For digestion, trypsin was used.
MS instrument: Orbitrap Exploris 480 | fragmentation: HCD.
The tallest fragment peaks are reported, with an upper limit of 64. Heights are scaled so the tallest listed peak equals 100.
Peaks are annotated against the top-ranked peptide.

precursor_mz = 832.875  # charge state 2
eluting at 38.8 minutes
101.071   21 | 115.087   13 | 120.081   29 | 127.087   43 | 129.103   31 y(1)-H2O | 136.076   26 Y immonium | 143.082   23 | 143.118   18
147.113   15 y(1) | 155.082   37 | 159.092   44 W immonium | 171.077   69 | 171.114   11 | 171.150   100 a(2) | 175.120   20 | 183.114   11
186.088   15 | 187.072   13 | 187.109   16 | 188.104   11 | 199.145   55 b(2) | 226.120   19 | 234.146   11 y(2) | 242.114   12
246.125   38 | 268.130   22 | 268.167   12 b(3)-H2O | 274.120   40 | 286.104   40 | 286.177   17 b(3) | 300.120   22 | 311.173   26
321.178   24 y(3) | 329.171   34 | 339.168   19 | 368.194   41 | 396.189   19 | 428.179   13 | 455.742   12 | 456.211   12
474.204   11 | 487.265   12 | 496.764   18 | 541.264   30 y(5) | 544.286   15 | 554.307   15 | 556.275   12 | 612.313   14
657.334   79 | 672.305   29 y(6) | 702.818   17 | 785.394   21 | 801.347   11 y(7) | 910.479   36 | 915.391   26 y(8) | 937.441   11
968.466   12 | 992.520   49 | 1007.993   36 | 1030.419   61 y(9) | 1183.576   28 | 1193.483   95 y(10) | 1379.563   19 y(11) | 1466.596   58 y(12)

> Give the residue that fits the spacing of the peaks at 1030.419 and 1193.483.
The observed gap, 163.064, agrees with the residue mass of tyrosine (Y), 163.063.

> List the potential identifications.
VVSWYDNEMGYSSK (0.99)

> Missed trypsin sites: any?
No.

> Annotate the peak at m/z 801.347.
The peak at m/z 801.347 belongs to y(7), i.e. the last 7 residues (EMGYSSK), charge 1+.